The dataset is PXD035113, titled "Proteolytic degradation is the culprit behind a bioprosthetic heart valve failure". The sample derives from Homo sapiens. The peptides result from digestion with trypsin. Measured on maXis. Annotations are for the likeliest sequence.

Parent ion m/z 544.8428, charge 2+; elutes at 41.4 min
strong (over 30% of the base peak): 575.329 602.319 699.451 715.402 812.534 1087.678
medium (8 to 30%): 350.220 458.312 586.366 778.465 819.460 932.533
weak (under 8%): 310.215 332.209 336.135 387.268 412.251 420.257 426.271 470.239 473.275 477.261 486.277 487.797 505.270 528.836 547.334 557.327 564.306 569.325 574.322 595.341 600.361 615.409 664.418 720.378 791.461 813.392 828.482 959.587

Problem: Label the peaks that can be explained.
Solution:
ion	m/z
y5	600.361
y6 +V	699.451
y6(2+)	350.220
y7 +L	812.534
b5	586.366
b6 +E	715.402
internal-LVP	310.215

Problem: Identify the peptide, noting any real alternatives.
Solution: YLLVPEKVK, probability 0.90

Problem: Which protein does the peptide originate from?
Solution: Probable ATP-dependent RNA helicase DDX49 (DDX49, Q9Y6V7), residues 223 to 231.

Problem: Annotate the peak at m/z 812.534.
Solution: m/z 812.534: y7, the last 7 residues (LVPEKVK), charge 1+.

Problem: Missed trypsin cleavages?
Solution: 1; cleavage was missed after K7.